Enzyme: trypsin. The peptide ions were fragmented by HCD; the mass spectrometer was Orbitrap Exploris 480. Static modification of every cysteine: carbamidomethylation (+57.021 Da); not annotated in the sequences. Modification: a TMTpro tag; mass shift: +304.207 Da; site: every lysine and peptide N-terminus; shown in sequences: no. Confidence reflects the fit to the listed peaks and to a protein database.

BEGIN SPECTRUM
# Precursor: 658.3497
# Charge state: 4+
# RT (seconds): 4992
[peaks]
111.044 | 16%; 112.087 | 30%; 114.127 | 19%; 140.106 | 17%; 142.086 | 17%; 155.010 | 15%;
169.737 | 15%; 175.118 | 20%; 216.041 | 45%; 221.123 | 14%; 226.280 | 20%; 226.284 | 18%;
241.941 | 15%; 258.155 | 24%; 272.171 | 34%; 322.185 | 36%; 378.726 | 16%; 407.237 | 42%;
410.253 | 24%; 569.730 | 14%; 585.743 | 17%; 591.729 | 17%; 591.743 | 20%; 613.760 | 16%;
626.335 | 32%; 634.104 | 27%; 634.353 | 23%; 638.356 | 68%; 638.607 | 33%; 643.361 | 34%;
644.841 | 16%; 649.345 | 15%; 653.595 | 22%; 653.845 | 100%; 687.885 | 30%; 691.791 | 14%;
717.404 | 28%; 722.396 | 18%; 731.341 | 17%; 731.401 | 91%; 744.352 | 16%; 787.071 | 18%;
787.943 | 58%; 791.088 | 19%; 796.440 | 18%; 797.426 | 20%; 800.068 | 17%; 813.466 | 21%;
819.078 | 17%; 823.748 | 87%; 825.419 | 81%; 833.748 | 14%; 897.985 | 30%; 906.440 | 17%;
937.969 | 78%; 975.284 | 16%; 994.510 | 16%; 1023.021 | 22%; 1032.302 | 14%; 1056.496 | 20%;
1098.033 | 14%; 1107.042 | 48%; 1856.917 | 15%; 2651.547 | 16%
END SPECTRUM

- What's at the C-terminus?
  The residue is arginine (R).

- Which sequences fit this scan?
  LSSARPGGLGSSSLY(ph)GLGASRPR (confidence 99%)

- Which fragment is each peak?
  imm. R-17 112.087, y1 175.118, imm. Y(ph) 216.041, y4(2+) 258.155, y2 272.171, y6(2+) 322.185, y7(2+) 378.726, y8(2+) 407.237, b5(2+) 410.253, y6-17 626.335, y6 643.361, precursor-18(4+) 653.845, b12(2+) 687.885, b13-18(2+) 722.396, b13(2+) 731.401, y14(2+) 744.352, b21(3+) 787.071, b14(2+) 787.943, y8-17 796.440, y8 813.466, y18(2+) 906.440, b16(2+) 937.969, b17(2+) 994.510, b18(2+) 1023.021, y9 1056.496, y22-18(2+) 1098.033, y22(2+) 1107.042, b16-18 1856.917

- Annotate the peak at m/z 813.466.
  Peak at m/z 813.466, assigned y8: the last 8 residues (GLGASRPR), charge 1+.